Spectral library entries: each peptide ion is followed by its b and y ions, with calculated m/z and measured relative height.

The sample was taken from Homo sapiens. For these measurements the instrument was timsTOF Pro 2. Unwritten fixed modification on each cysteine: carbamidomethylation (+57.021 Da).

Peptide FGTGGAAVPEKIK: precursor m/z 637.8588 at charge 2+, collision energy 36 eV
388.292:39 (y3)
517.334:25 (y4)
562.262:65 (b7)
614.387:99 (y5)
661.330:40 (b8)
713.456:56 (y6)
758.383:17 (b9)
784.493:30 (y7)
855.530:100 (y8)
912.551:33 (y9)
969.573:96 (y10)
1070.620:58 (y11)
1127.642:42 (y12)
1128.605:65 (b12)

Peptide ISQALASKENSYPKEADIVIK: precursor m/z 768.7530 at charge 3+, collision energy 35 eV
359.265:30 (y3)
400.219:47 (b4)
472.349:87 (y4)
506.806:100 (y9 2+)
513.303:87 (b5)
584.340:32 (b6)
587.376:29 (y5)
671.372:37 (b7)
787.456:40 (y7)
817.443:44 (y14 2+)
860.959:33 (y15 2+)
896.478:48 (y16 2+)
916.955:69 (b17 2+)
928.510:42 (b9)
953.020:54 (y17 2+)
988.539:37 (y18 2+)
1012.604:25 (y9)
1023.031:33 (b19 2+)
1052.568:29 (y19 2+)
1079.573:64 (b20 2+)
1096.084:35 (y20 2+)
1505.785:30 (y13)

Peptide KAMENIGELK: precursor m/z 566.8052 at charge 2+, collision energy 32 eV
260.197:75 (y2)
389.239:80 (y3)
446.261:97 (y4)
559.345:31 (y5)
574.265:21 (b5)
673.388:49 (y6)
687.349:100 (b6)
802.430:66 (y7)
873.413:51 (b8)
933.471:64 (y8)
986.498:55 (b9)
1004.508:55 (y9)

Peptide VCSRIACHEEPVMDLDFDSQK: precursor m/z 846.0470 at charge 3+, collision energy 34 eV
362.203:68 (y3)
557.250:82 (b9 2+)
616.324:92 (b5)
621.771:100 (b10 2+)
624.299:44 (y5)
670.298:82 (b11 2+)
719.832:75 (b12 2+)
785.352:54 (b13 2+)
845.375:36 (y14 2+)
847.391:61 (b7)
852.410:62 (y7)
956.921:62 (b16 2+)
967.437:36 (y8)
984.450:22 (b8)
1087.969:81 (b18 2+)
1098.477:38 (y9)
1242.535:40 (b10)
1294.598:22 (y11)

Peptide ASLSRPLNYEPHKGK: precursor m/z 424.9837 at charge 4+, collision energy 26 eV
283.674:86 (y5 2+)
332.229:75 (y3)
363.219:66 (b7 2+)
429.727:83 (y7 2+)
469.288:42 (y4)
486.749:75 (y8 2+)
515.294:83 (b5)
566.341:71 (y5)
695.383:83 (y6)
713.383:100 (y12 2+)
813.442:47 (y14 2+)
858.447:65 (y7)
972.490:66 (y8)
1085.574:31 (y9)